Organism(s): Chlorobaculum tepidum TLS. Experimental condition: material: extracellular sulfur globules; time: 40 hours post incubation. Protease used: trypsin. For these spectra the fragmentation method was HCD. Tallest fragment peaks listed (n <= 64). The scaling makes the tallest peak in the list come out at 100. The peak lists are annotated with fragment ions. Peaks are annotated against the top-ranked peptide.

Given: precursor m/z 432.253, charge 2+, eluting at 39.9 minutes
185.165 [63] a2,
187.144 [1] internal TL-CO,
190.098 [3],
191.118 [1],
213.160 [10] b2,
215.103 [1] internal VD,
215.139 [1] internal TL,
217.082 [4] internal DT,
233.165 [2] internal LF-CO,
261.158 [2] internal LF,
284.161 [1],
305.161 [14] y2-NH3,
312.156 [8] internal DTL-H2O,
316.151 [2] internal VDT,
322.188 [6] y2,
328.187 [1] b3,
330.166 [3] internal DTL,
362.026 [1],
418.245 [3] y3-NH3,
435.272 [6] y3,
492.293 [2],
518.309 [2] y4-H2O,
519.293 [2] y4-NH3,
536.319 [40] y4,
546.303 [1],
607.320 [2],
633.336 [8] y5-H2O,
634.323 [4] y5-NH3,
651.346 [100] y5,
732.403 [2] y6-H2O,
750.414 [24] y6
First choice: LVDTLFR (0.99)
PTMs: none
Calculated monoisotopic mass: 862.4913 Da
Protein match: Coproporphyrinogen-III oxidase (hemN, Q8KFF5)
Protein positions: 130-136
Organism: Chlorobaculum tepidum
Order not shown by the fragments: F6-R7